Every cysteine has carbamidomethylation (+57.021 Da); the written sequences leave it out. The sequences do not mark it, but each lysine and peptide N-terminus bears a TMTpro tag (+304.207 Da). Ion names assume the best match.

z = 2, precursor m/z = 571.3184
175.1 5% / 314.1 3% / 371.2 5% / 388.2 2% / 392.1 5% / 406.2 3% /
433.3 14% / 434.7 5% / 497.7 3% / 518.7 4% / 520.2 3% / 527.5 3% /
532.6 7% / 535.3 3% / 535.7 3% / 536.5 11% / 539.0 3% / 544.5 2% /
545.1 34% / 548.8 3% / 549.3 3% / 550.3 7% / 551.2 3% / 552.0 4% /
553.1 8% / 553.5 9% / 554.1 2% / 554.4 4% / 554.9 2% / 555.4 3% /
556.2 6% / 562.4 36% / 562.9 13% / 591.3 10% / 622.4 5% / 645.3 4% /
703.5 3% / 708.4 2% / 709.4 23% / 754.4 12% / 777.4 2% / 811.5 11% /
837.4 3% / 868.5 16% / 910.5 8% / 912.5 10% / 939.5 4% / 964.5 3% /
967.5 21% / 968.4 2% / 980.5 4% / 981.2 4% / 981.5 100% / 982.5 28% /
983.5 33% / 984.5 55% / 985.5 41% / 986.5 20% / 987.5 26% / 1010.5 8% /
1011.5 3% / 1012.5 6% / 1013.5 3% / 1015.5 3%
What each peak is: 175.1 y1 +R | 388.2 y4 +GGV | 622.4 y6 +AY | 709.4 y7 +S | 433.3 b1 +Q | 591.3 b3 +SA | 754.4 b4 +Y | 811.5 b5 +G | 868.5 b6 +G | 967.5 b7 +V | 314.1 y3-17 | 371.2 y4-17 | 939.5 a7 | 562.4 prec-18(2+) | 968.4 b7 M+1
Match: QSAYGGVR (99%)
PTMs: only the fixed ones | Share of listed intensity explained: 24% | Bonds covered: 7 of 7 | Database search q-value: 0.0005 | Protein: histidine kinase (KY5_1430c, A0A291Q4I7) | Position in protein: 360-367

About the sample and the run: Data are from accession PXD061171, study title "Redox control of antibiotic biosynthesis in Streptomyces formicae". Organism of origin: Streptomyces formicae. Conditions of this sample: material: whole-cell biomass; medium: SFM agar; time: 5 days growth. Digested with trypsin. Acquired on Orbitrap Eclipse with CID. MS2 resolution: low (0.5 m/z tolerance).